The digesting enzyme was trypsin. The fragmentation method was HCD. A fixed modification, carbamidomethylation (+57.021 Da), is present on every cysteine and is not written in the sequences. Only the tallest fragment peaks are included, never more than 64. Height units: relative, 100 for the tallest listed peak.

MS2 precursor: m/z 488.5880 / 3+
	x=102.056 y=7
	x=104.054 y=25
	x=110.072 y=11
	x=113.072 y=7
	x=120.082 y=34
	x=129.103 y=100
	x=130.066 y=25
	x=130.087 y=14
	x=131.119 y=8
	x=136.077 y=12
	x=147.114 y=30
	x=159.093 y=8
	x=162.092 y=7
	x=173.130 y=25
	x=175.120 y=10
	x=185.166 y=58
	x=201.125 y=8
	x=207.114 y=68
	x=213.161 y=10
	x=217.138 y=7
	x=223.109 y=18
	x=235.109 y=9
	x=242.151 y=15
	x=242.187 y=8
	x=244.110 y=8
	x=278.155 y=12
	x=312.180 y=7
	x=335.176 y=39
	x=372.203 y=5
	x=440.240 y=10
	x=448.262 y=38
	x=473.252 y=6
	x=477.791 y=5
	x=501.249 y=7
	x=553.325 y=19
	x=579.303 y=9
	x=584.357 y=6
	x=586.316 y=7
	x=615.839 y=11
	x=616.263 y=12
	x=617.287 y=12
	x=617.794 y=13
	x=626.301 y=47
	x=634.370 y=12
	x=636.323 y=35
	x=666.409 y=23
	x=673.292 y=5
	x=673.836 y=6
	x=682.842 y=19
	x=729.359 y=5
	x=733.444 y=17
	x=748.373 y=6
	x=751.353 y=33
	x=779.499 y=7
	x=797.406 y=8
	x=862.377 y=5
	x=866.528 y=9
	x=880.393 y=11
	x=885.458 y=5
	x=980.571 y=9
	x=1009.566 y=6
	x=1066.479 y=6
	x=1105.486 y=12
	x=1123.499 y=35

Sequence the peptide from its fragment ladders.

The precursor m/z of 488.5880 at charge 3+ translates to a neutral mass of 1462.742 Da.

From a start of water plus a proton (19.018), the y ions read from the C-terminal end:
y1 147.114: +128.096 = K
y2 278.155: +131.041 = M
y3 335.176: +57.021 = G
y4 448.262: +113.086 = L/I
y5 579.303: +131.041 = M
y6 636.323: +57.020 = G
y7 751.353: +115.030 = D
y8 880.393: +129.040 = E
y9 1066.479: +186.086 = W
y10 1123.499: +57.020 = G
Last y ion to whole peptide (MH+): 340.25 = a gap that this step does not resolve

b ions: N-terminus first, starting mass one proton (1.007):
b2 213.161: +212.154 = a gap, perhaps L/I + V
b(n) 584.357: +371.196 = a gap that this step does not resolve
b(n) 885.458: +301.101 = a gap, perhaps D + W

The complement of y 1123.499 lies 128.10 from b 213.161: K

Combined: [212.154 Da]KGWEDGMLGMK. These steps give only the mass of each gap. Mass does not tell L from I, so L stands for either.

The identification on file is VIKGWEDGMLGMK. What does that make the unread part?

- VI: calculated 212.152, observed 212.154
The whole peptide comes to 1462.731 Da, against 1462.742 measured.

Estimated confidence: 99%
Matched peaks:
  102.056 E immonium
  104.054 M immonium
  129.103 y1-H2O
  130.087 y1-NH3
  147.114 y1
  159.093 W immonium
  185.166 a2
  213.161 b2
  242.187 IK internal
  244.110 GW internal
  278.155 y2
  335.176 y3
  372.203 KGW internal
  448.262 y4
  501.249 KGWE internal
  579.303 y5
  584.357 b5
  626.301 y11++
  636.323 y6
  673.836 y12-H2O++
  682.842 y12++
  751.353 y7
  862.377 y8-H2O
  880.393 y8
  885.458 b8
  1066.479 y9
  1105.486 y10-H2O
  1123.499 y10